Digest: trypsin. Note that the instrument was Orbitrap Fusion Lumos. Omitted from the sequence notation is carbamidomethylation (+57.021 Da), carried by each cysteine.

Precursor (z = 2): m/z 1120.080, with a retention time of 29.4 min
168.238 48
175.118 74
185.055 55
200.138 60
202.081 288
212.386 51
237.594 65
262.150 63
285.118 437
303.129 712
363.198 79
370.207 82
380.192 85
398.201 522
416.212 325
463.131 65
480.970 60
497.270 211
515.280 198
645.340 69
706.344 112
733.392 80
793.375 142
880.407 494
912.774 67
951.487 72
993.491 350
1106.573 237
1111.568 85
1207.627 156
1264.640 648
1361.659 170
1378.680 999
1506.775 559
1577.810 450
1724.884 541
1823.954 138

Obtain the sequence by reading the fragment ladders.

With m/z 1120.080 and charge 2+, the precursor has a neutral mass of 2238.145 Da.

Here is the y series, read from the C-terminus and starting from water plus a proton (19.018):
y1 175.118: +156.100 = R
y2 262.150: +87.032 = S
y3 363.198: +101.048 = T
y(n) 706.344: +343.146 = a gap, left open
y(n) 793.375: +87.031 = S
y(n) 880.407: +87.032 = S
y(n) 993.491: +113.084 = L/I
y(n) 1106.573: +113.082 = L/I
y(n) 1207.627: +101.054 = T
y(n) 1264.640: +57.013 = G
y(n) 1378.680: +114.040 = N
y(n) 1506.775: +128.095 = K
y(n) 1577.810: +71.035 = A
y(n) 1724.884: +147.074 = F
y(n) 1823.954: +99.070 = V
Last y -> MH+ (whole peptide): 415.20 = a gap, left open

b series, reading in from the N-terminus, initial value a proton (1.007):
b2 202.081: +201.074 = possibly N + S
b3 303.129: +101.048 = T
b4 416.212: +113.083 = L/I
b5 515.280: +99.068 = V

Partial sequence: {201.074}TLVFAKNGTLLSS{343.146}TSR. L stands for leucine or isoleucine, which have the same mass.

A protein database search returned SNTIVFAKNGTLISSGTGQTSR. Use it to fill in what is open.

The gap of 201.074 is SN, calculated 201.075.
The gap of 343.146 is GTGQ, calculated 343.149.
The peptide's calculated mass is 2238.160 Da.

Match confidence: secure
Annotation: 175.118 (y1); 262.150 (y2); 363.198 (y3); 706.344 (y7); 793.375 (y8); 880.407 (y9); 993.491 (y10); 1106.573 (y11); 1207.627 (y12); 1264.640 (y13); 1378.680 (y14); 1506.775 (y15); 1577.810 (y16); 1724.884 (y17); 1823.954 (y18); 202.081 (b2); 303.129 (b3); 416.212 (b4); 515.280 (b5); 1361.659 (y14-NH3); 185.055 (b2-NH3); 285.118 (b3-H2O); 398.201 (b4-H2O); 497.270 (b5-H2O); 1111.568 (precursor-NH3++); 200.138 (internal AK)